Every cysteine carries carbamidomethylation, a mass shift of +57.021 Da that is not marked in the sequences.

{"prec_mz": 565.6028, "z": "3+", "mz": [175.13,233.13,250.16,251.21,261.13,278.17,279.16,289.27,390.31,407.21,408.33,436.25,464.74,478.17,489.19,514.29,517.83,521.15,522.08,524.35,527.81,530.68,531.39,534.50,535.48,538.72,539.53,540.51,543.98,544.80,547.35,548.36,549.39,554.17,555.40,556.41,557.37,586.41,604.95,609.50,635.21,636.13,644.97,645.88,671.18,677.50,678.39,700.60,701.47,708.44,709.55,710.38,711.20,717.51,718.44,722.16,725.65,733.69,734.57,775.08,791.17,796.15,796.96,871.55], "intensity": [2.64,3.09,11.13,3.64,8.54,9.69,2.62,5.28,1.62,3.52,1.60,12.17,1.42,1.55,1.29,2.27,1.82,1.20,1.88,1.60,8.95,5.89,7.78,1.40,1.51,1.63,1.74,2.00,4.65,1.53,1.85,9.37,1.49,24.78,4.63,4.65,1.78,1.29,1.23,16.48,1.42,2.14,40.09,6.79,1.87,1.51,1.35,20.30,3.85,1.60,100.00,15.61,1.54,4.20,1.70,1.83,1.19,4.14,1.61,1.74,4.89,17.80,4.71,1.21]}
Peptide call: NYEASMQHVNQFVK (confident, 99%)
Mods: none
Precursor error: -1.0 ppm
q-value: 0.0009
Peak labels:
y7^2 436.25
y10^2 +SMQ 609.50
y11^2 +A 644.97
y12^2 +E 709.55
y13^2 +Y 791.17
y13^3 527.81
b2 +NY 278.17
b3 +E 407.21
b9^2 530.68
y12-18^2 700.60
a2 250.16
b2-17 or y4^2 261.13

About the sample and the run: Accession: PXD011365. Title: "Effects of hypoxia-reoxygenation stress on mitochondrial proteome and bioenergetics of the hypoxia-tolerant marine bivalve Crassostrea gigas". The specimen is from Magallana gigas. Experimental condition: material: gill mitochondria; extract: phosphoprotein-enriched mitochondrial proteins. The digesting enzyme was trypsin. Fragment tolerance: 0.5 m/z.